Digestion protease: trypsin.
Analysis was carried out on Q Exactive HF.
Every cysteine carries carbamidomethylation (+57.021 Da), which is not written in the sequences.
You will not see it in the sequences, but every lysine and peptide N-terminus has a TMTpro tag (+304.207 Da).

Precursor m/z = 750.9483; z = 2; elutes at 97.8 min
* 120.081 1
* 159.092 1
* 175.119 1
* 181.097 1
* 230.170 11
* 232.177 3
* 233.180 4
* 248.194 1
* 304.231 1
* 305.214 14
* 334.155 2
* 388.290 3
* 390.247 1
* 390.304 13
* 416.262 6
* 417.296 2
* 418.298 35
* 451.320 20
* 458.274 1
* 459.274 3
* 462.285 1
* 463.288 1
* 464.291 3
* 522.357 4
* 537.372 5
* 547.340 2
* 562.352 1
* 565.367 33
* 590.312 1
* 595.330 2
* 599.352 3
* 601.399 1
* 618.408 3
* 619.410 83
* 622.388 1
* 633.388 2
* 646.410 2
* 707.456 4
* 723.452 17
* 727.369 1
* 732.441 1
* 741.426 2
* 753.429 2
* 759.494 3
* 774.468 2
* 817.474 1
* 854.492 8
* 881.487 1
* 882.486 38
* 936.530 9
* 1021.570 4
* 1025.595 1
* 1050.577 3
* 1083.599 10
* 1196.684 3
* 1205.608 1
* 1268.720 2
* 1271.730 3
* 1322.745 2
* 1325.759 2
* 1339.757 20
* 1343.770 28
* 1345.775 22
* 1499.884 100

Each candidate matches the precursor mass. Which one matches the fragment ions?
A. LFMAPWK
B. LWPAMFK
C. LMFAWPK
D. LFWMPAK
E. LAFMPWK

LFWMPAK, listed as D.

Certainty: 0.95
Annotation:
y1	451.320
y2	522.357
y3	619.410
y5	936.530
y6	1083.599
b1	418.298
b2	565.367
b4	882.486
b6	1050.577
y3-H2O	601.399
y4-H2O	732.441
a1	390.304
a2	537.372
a3	723.452
a4	854.492
internal FW	334.155
F immonium	120.081
W immonium	159.092
cleaved tag	305.214